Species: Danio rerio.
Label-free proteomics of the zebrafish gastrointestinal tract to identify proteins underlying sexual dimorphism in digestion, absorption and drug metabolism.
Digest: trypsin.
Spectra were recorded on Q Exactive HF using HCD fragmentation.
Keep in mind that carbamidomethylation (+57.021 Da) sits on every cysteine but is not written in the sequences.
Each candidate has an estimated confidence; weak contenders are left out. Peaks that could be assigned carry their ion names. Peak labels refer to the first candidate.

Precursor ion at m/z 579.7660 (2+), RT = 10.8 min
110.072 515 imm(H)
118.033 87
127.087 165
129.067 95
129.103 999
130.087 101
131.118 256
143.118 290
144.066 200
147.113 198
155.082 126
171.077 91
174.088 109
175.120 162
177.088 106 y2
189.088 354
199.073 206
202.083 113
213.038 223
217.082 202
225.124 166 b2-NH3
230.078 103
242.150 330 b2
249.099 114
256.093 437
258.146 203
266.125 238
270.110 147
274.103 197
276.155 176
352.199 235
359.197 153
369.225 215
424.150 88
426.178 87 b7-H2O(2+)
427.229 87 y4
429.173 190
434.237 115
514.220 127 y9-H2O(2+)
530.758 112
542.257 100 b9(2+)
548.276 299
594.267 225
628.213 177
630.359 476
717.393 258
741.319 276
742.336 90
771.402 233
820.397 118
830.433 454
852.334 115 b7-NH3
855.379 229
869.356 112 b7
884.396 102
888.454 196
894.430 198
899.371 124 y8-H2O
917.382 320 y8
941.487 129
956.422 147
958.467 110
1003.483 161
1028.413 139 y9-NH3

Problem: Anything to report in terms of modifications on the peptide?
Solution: No, there is none to report.

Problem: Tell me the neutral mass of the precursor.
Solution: It is 1157.517 Da, since (m/z − 1.00728) × 2 gives that value.

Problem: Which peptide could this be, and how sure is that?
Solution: IQENCSHITG (99%)

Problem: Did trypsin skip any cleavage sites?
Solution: Zero missed sites.

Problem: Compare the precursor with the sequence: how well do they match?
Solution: Theoretical m/z = 579.7640, thus error = +3.4 ppm.

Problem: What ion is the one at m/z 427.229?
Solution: m/z 427.229 is due to y4, that is, the last 4 residues (HITG), charge 1+.

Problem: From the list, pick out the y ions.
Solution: y2, y4 and y8.